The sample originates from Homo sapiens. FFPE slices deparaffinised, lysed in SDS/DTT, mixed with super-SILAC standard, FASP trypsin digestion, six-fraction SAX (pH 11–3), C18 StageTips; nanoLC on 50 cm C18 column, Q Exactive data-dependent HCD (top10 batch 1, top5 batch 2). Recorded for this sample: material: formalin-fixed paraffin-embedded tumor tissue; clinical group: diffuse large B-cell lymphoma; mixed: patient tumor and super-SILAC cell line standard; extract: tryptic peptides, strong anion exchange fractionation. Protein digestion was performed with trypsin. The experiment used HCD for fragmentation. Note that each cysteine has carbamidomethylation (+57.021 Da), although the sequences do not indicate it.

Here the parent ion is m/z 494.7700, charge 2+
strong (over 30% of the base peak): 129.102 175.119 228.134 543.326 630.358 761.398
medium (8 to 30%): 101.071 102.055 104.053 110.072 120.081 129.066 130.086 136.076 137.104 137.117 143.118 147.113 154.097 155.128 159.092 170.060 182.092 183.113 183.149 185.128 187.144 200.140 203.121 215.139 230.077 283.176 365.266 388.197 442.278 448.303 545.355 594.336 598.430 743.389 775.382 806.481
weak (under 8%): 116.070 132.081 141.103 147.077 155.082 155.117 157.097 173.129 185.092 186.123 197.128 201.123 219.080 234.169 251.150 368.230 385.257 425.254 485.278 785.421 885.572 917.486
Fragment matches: 175.12 is y1 +R, 385.26 is y3 +PI, 442.28 is y4 +G, 543.33 is y5 +T, 630.36 is y6 +S, 761.40 is y7 +M, 917.49 is y9 +GV, 129.07 is b2 +AG, 228.13 is b3 +V, 368.23 is y3-NH3, 425.25 is y4-NH3, 743.39 is y7-H2O, 101.07 is a2, 200.14 is a3, 129.10 is internal GV-CO, 155.08 is internal GP, 157.10 is internal GV, 219.08 is internal MS, 104.05 is imm. M
Hits:
- AGVMSTGPIR [high, 90%]
Modifications: none; Monoisotopic mass: 987.5172 Da; Precursor error: +8.4 ppm; Share of listed intensity explained: 50%; Taxon: Homo sapiens; Precursor neutral mass: 987.525 Da